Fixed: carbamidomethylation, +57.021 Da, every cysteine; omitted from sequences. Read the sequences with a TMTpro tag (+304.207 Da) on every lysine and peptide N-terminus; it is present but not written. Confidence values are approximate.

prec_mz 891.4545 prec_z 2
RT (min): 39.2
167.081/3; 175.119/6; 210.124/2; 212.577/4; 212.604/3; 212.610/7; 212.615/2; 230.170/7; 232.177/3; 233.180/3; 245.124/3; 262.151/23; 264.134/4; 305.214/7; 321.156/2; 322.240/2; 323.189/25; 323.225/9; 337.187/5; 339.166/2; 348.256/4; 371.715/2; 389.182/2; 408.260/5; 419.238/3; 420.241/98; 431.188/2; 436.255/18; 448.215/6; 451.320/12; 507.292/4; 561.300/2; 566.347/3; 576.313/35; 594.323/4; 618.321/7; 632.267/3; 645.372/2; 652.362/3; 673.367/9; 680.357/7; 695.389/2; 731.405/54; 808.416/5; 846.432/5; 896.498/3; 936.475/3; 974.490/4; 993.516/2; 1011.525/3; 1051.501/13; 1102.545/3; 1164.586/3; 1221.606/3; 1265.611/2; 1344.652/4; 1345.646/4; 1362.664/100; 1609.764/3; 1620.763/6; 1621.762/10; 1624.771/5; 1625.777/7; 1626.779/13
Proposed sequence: DPYQQDLGIGESR (confident, 99%)
Mods: only the fixed ones | Monoisotopic mass: 1780.8916 Da | Mass error: +1.6 ppm | Share of listed intensity explained: 61% | Measured neutral mass: 1780.894 Da
Peak labels:
167.081/3 = ?; 175.119/6 = y1; 210.124/2 = ?; 212.577/4 = ?; 212.604/3 = ?; 212.610/7 = ?; 212.615/2 = ?; 230.170/7 = ?; 232.177/3 = ?; 233.180/3 = ?; 245.124/3 = y2-NH3; 262.151/23 = y2; 264.134/4 = ?; 305.214/7 = cleaved tag; 321.156/2 = ?; 322.240/2 = ?; 323.189/25 = ?; 323.225/9 = ?; 337.187/5 = ?; 339.166/2 = ?; 348.256/4 = ?; 371.715/2 = ?; 389.182/2 = internal PYQ; 408.260/5 = ?; 419.238/3 = ?; 420.241/98 = b1; 431.188/2 = y4-NH3; 436.255/18 = ?; 448.215/6 = y4; 451.320/12 = ?; 507.292/4 = ?; 561.300/2 = y5; 566.347/3 = ?; 576.313/35 = ?; 594.323/4 = ?; 618.321/7 = y6; 632.267/3 = internal PYQQD; 645.372/2 = ?; 652.362/3 = a3; 673.367/9 = ?; 680.357/7 = b3; 695.389/2 = ?; 731.405/54 = y7; 808.416/5 = b4; 846.432/5 = y8; 896.498/3 = ?; 936.475/3 = b5; 974.490/4 = y9; 993.516/2 = ?; 1011.525/3 = ?; 1051.501/13 = b6; 1102.545/3 = y10; 1164.586/3 = b7; 1221.606/3 = b8; 1265.611/2 = y11; 1344.652/4 = y12-H2O; 1345.646/4 = y12-NH3; 1362.664/100 = y12; 1609.764/3 = ?; 1620.763/6 = ?; 1621.762/10 = ?; 1624.771/5 = ?; 1625.777/7 = ?; 1626.779/13 = ?

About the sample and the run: Origin (species): Rattus norvegicus. enzyme=trypsin. The measurements used Orbitrap Fusion as the mass spectrometer and HCD for fragmentation.